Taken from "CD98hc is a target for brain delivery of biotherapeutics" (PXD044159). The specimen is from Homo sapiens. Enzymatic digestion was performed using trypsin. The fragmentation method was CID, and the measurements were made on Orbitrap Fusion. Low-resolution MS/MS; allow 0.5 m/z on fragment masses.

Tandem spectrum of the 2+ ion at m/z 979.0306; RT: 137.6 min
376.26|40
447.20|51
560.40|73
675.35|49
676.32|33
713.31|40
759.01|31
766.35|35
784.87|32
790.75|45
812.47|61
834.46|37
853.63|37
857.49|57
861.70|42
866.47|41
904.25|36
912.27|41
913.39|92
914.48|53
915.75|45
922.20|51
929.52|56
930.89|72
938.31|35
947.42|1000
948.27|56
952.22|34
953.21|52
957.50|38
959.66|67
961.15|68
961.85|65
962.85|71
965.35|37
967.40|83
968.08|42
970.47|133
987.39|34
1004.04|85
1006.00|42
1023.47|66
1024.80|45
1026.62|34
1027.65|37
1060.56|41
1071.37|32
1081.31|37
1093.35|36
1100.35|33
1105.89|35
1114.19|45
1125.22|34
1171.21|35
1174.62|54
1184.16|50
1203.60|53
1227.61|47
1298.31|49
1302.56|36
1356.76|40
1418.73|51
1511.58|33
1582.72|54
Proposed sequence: LLEALDEM[+15.9949]LTHDIAK[+229.1629] [0.90]
Modified residues: oxidation on M8 and a TMT 6/10/11-plex tag on K15
Molecular formula: C83[13C]4H146N19[15N]O28S
Error: +1.3 ppm
Bonds covered: 6 of 14
Source protein: EH domain-containing protein 2 (EHD2, Q9NZN4)
Fragment matches: 376.26 [y1] | 447.20 [y2] | 560.40 [y3] | 675.35 [y4] | 766.35 [b7-18] | 812.47 [y5] | 913.39 [y6 or b8-18] | 1302.56 [y9]